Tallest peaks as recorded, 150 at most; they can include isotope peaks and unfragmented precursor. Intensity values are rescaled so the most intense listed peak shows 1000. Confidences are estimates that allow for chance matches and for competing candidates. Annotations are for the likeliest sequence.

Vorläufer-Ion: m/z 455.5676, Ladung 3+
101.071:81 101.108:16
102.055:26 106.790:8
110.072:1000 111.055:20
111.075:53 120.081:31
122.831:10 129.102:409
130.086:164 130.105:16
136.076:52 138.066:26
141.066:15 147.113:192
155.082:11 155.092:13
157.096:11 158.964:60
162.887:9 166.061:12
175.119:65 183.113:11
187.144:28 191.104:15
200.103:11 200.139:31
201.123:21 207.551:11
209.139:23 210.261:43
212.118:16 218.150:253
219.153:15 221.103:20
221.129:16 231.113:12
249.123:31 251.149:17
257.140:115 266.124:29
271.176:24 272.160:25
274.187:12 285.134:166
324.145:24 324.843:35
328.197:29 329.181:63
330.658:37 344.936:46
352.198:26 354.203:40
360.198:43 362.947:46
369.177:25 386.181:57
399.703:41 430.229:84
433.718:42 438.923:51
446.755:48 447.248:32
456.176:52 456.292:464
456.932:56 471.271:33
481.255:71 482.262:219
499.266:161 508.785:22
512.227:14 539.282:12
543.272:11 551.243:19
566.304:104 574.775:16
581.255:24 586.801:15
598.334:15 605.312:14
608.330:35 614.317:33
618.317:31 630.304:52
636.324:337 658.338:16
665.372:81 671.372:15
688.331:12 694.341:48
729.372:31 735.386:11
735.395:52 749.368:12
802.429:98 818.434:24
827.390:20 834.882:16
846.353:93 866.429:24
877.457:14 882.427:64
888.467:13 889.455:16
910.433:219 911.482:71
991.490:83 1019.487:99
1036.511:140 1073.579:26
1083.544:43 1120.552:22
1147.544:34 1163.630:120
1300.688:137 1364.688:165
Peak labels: immonium H (110.072), y1-H2O (129.102), b5 (636.324), y2 (218.150), y1 (147.113), b2 (285.134), precursor (1364.688), y1-NH3 (130.086), b4 (499.266), y10-CH4SO (1163.630), a2 (257.140), y5-CH4SO (566.304), b8 (1019.487), y7-CH4SO (802.429), a8 (991.490), immonium Q (101.071), y6-CH4SO (665.372), b4-H2O (481.255), b7 (882.427), y3-NH3 (329.181), b3 (386.181), immonium H iso1 (111.075), b6 (735.395), y5 (630.304), b9-CH4SO (1083.544), y7²⁺ (433.718), a5 (608.330), b9 (1147.544), a4 (471.271), y10²⁺ (614.317), b5-H2O (618.317), FT internal (249.123), y2-H2O (200.139), y6 (729.372), immonium F (120.081), HQ internal (266.124), y3-H2O (328.197), TIH internal (352.198), b7-CH4SO (818.434), y7 (866.429), y2-NH3 (201.123), IH internal (251.149), y1-H2O iso1 (130.105), immonium K (101.108), FT-CO internal (221.129), y2 iso1 (219.153), y10-H2O²⁺ (605.312), VM[Oxidation]HQ internal (512.227), FT-H2O internal (231.113), QA internal (200.103)
Candidate: HFTIHVM[Oxidation]HQAK
Probability: 99%
PTMs: oxidation on M7
Theoretical neutral mass: 1363.6819 Da
Precursor error: -0.7 ppm
Explained intensity: 62%
Bond coverage: 10 of 10
Protein match: Putative Amino acid transporter, APC family (NCAV_1655, A0A2K5AT36)
Location: 716-726
Taxon: Candidatus Nitrosocaldus
Precursor neutral mass: 1363.681 Da

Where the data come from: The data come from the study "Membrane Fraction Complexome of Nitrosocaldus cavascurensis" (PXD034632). Species sampled: Candidatus Nitrosocaldus cavascurensis. The sample: material: cell membrane fraction; medium: freshwater medium with 1 mM ammonium chloride and 1 mM pyruvate; setting: bioreactor batch culture at 68 °C, pH 7.0; extract: n-dodecyl-beta-D-maltoside solubilized membrane proteins, blue-native PAGE gel bands. Digestion: trypsin. These spectra were measured on Q Exactive HF. Processing: isotope clusters collapsed and converted to charge 1; other peaks left as measured.